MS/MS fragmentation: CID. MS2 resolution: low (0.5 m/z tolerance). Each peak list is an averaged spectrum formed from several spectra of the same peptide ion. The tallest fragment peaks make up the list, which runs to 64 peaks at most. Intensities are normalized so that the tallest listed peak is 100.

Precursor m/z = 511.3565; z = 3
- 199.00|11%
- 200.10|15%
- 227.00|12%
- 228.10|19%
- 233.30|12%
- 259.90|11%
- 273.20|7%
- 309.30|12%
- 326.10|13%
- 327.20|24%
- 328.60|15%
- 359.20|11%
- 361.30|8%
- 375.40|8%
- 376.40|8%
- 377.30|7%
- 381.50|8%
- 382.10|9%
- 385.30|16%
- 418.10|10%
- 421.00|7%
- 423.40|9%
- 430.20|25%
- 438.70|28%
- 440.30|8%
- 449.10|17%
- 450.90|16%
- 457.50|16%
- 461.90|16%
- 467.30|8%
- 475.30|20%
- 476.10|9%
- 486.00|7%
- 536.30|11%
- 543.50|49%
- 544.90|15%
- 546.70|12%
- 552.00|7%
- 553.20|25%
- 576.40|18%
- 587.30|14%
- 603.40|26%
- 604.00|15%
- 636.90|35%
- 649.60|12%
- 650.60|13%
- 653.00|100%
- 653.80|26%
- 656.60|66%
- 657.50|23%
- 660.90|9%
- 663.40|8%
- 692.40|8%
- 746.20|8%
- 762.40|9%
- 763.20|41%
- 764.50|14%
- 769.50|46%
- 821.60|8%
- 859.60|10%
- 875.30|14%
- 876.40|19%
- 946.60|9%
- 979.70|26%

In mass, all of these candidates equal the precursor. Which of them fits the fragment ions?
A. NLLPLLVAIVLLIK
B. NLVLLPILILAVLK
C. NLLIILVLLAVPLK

Choose B, NLVLLPILILAVLK.

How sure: firm, 99%
Marked peaks: a(2) 200.10, b(2) 228.10, b(3) 327.20, y(3) 359.20, y(7)²⁺ 385.30, y(4) 430.20, b(8)²⁺ 438.70, b(4) 440.30, b(5)-NH3 536.30, y(5) 543.50, b(10)²⁺ 552.00, b(5) 553.20, b(11)²⁺ 587.30, y(11)²⁺ 603.40, b(12)²⁺ 636.90, y(12)²⁺ 653.00, y(6) 656.60, y(6) iso1 657.50, b(7) 763.20, y(7) 769.50, b(8) 876.40, y(9) 979.70